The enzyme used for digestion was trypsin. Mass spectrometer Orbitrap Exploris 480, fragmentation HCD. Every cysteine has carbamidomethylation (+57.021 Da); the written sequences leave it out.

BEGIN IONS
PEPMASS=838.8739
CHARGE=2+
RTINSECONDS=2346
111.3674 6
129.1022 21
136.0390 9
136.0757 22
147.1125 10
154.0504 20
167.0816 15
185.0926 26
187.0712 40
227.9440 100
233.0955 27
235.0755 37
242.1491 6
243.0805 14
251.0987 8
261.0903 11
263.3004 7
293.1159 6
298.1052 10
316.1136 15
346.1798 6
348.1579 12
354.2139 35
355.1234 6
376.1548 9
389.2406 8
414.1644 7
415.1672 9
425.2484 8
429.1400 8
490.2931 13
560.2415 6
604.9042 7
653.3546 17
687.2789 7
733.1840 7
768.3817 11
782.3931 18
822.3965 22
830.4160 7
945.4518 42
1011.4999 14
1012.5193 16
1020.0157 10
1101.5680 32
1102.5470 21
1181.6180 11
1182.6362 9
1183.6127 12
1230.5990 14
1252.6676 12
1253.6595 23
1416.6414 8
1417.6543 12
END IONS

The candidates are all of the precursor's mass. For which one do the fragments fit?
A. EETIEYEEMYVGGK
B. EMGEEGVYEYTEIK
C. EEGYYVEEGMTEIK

Option B, EMGEEGVYEYTEIK. Match counts for b and y ions: 1 for A, 10 for B and 4 for C.

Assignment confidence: high, 99%
Ion assignments:
m/z 147.1125: y1
m/z 389.2406: y3
m/z 490.2931: y4
m/z 653.3546: y5
m/z 782.3931: y6
m/z 945.4518: y7
m/z 1101.5680: y9
m/z 1230.5990: y10
m/z 1416.6414: y12
m/z 261.0903: b2
m/z 129.1022: y1-18
m/z 243.0805: b2-18
m/z 429.1400: b4-18
m/z 233.0955: a2
m/z 298.1052: GEE-18 internal
m/z 316.1136: GEE internal
m/z 136.0757: Imm-Y
m/z 1417.6543: y12 iso1